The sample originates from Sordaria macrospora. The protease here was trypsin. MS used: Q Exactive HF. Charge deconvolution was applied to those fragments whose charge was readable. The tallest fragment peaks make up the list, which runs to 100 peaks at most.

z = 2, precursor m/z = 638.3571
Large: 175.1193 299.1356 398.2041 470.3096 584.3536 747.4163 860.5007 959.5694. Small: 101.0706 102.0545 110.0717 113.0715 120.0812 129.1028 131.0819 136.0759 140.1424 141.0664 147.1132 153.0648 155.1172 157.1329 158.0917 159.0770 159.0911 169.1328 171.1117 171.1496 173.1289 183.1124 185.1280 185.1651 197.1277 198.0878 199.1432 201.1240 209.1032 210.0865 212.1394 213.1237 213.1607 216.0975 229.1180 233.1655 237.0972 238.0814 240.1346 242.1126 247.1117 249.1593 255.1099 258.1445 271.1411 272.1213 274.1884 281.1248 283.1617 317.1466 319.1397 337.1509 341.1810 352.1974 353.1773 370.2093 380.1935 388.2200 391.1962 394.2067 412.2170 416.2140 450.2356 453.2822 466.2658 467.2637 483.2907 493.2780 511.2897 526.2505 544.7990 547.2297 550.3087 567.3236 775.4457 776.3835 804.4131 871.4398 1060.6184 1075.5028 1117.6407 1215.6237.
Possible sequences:
1. GTGTVLYNPVVR, firm
Chemical formula: C57H94N16O17
Precursor mass error: +1.1 ppm
Backbone bonds with an ion: 9 of 11
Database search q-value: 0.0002
Protein: K Homology domain-containing protein (SMACR_00067, A0A8S8ZHL5)
Position in protein: 211-222
Species: Sordaria macrospora
Precursor neutral mass: 1274.700 Da
Stretches of unproven order: G1-T2, P9-V10
What each peak is:
a2: 131.0819
imm Y: 136.0759
b2-H2O: 141.0664
y1-NH3: 158.0917
b2: 159.0770
internal PV-CO: 169.1328
internal VV-CO: 171.1496
internal TV-CO: 173.1289
y1: 175.1193
internal TV-H2O: 183.1124
internal VL-CO: 185.1651
internal PV: 197.1277
b3-H2O: 198.0878
internal VV: 199.1432
internal TV: 201.1240
internal VL: 213.1607
b3: 216.0975
internal GTV-H2O: 240.1346
internal GTV: 258.1445
y2: 274.1884
b4-H2O: 299.1356
b4: 317.1466
a5: 388.2200
internal LYN: 391.1962
b5-H2O: 398.2041
b5: 416.2140
y4-NH3: 453.2822
y4: 470.3096
b6-H2O: 511.2897
y5-NH3: 567.3236
y5: 584.3536
y6: 747.4163
y7: 860.5007
y8: 959.5694
y9: 1060.6184
y10: 1117.6407